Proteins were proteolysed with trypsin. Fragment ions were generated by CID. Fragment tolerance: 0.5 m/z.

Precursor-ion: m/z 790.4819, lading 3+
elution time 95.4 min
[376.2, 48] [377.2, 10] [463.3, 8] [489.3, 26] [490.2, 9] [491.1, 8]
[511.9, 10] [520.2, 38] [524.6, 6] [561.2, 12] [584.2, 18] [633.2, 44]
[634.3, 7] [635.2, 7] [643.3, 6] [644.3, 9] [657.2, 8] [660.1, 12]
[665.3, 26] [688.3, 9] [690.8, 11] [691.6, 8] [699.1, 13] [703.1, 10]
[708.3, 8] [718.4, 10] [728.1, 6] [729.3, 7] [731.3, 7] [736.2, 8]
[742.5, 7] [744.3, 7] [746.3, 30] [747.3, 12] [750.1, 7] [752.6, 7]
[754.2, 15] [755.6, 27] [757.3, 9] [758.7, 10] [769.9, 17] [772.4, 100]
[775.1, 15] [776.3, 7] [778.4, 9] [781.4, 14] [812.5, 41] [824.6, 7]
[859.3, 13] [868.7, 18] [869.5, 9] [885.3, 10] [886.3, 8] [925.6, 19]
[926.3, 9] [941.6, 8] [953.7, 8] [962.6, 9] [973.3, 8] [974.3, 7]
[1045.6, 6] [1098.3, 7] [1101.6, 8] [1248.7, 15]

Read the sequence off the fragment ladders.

The precursor sits at m/z 790.4819 with charge 3+, so the neutral mass is 2368.424 Da.

y series, read from the C-terminus, starting from water plus a proton (19.018):
y1 376.2: +357.2 = K(+229.16)
y2 463.3: +87.1 = S
y3 520.2: +56.9 = G
y4 633.2: +113.0 = L/I
y5 746.3: +113.1 = L/I
y6 859.3: +113.0 = L/I
y7 973.3: +114.0 = N
y8 1101.6: +128.3 = Q
y9 1248.7: +147.1 = F
Step from the last y ion to MH+: 1120.7 = a gap, left open

The b series goes from the N-terminus, and its starting value is a proton (1.007):
b? 644.3: +643.3 = a gap that could be G + K(+229.16), after taking off the terminal +229.16
b? 757.3: +113.0 = L/I
b? 885.3: +128.0 = Q

From b 885.3, y 1248.7 and the neutral mass: 236.4 = a gap that could be H + V

Combined: [gap 643.3]LQ[gap 236.4]FQNLLLGSK(tmt). These steps give only the mass of each gap. L is written for L/I.

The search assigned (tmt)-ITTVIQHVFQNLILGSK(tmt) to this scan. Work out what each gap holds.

(tmt)-ITTV accounts for the 643.3 gap (calc. 643.411).
HV accounts for the 236.4 gap (calc. 236.127).
Peptide mass: 2368.425 Da (calculated).

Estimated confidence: 99%
Fragment annotation:
376.2 → y1
377.2 → y1 isotope
463.3 → y2
511.9 → b7 2+
520.2 → y3
561.2 → b8 2+
633.2 → y4
634.3 → y4 isotope
644.3 → b4
699.1 → b10 2+
746.3 → y5
747.3 → y5 isotope
757.3 → b5
812.5 → b12 2+
859.3 → y6
885.3 → b6
925.6 → b14 2+
973.3 → y7
1101.6 → y8
1248.7 → y9